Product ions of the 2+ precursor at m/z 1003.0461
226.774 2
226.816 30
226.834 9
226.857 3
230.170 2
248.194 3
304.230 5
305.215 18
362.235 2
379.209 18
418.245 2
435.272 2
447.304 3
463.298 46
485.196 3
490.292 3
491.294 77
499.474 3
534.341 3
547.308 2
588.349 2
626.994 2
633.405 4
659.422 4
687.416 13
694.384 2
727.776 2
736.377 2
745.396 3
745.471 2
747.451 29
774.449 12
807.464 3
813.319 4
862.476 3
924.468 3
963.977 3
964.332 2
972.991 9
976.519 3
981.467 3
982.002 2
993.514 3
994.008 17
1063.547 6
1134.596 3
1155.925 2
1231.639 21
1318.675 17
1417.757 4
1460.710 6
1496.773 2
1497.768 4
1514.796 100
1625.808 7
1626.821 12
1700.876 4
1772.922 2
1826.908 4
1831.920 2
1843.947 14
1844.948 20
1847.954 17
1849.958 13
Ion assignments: tag ion at 305.215 | y3-NH3 at 418.245 | y3 at 435.272 | a1 at 463.298 | int. PASND at 485.196 | b1 at 491.294 | y4 at 534.341 | b2 at 588.349 | y5 at 633.405 | a3 at 659.422 | b3 at 687.416 | y6 at 747.451 | b4 at 774.449 | y7 at 862.476 | y8 at 976.519 | y9 at 1063.547 | y10 at 1134.596 | y11 at 1231.639 | y12 at 1318.675 | y13 at 1417.757 | y14-H2O at 1496.773 | y14-NH3 at 1497.768 | y14 at 1514.796 | b13-NH3 at 1700.876
Possible identities:
1. [+304.2071]-WPVSPASNDNVVFLR: secure
Molecular formula: C86[13C]7H142N22[15N]2O25 | Precursor mass error: +1.1 ppm | Intensity explained: 61% | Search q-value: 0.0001 | Source protein: VOC domain-containing protein (Bd3632, Q6MHB8) | Residues: 35-49 | Taxon: Bdellovibrio bacteriovorus

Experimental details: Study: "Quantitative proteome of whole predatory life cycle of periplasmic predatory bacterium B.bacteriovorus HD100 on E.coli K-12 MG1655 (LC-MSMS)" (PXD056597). The sample was prepared from Bdellovibrio bacteriovorus HD100. Sample details: strain: HD100 and K-12 MG1655; material: cell pellet; genotype: wild type; medium: Ca/HEPES buffer. Proteolysis: trypsin. These spectra were measured on Orbitrap Fusion Lumos.